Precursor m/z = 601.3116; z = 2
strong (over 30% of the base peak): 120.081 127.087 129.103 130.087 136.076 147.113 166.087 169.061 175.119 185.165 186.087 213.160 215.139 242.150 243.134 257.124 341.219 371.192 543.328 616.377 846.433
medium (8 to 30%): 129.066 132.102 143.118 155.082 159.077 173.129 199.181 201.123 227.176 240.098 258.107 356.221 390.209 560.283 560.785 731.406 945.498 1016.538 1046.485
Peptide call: GQAVN(+0.98)DLITNR (0.99)
PTMs: deamidation on N5 | Molecular formula: C49H84N16O19 | Calculated mass: 1200.6099 Da | Error: -1.0 ppm | Intensity explained: 31% | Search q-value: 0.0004 | Protein match: Carboxylesterase 1F (Ces1f, Q91WU0) | Observed mass: 1200.609 Da | Residues the ladder does not order: G1-Q2, T9-N10
Identified fragments:
- y1, 175.119
- b2, 186.087
- b3, 257.124
- y7, 846.433
- b2-NH3, 169.061
- y5, 616.377
- b3-NH3, 240.098
- y3, 390.209
- y8, 945.498
- y6, 731.406
- y9, 1016.538

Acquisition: In terms of species, the sample is from Mus musculus. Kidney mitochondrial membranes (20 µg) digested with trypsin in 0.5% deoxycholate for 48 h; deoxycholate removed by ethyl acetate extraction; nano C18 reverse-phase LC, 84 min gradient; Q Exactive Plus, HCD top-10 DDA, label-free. The sample: material: kidney mitochondrial membranes; genotype: wild type; health: healthy; time: age 4-5 weeks. Proteolysis: trypsin. Ion dissociation was performed by HCD.